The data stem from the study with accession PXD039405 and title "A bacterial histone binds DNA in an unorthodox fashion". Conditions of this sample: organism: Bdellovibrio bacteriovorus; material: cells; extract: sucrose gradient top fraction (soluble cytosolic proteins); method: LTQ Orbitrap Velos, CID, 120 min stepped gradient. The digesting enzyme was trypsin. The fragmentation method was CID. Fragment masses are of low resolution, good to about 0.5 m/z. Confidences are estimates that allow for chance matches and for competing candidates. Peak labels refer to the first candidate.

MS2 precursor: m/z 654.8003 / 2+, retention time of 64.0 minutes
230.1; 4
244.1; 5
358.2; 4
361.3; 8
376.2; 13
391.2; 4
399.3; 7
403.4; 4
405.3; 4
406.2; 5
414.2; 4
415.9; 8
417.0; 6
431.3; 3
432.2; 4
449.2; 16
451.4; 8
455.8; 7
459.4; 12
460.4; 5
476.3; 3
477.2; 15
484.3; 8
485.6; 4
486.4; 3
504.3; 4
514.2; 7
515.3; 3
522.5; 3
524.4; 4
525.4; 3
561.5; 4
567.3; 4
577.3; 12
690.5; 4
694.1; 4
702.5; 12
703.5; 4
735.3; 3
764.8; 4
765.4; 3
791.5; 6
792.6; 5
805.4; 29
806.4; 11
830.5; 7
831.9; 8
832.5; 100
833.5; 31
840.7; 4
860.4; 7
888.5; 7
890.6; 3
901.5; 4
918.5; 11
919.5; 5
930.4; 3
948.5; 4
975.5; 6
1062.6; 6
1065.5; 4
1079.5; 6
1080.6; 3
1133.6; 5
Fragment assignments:
- 399.3: y3 +SHR
- 514.2: y4 +D
- 805.4: y6 +YQ
- 918.5: y7 +L
- 1065.5: y8 +F
- 244.1: b3 +DGA
- 391.2: b4 +F
- 504.3: b5 +L
- 901.5: y7-NH3
- 806.4: y6 13C
- 919.5: y7 13C
Candidate peptides:
1. DGAFLYQDSHR	0.95
PTMs: none
Elemental formula: C57H81N17O19
Theoretical neutral mass: 1307.5895 Da
Cleavages seen: 5 of 10
Protein's organism: Bdellovibrio bacteriovorus
Observed mass: 1307.586 Da
Residues the ladder does not order: D1-A3, Y6-Q7, S9-R11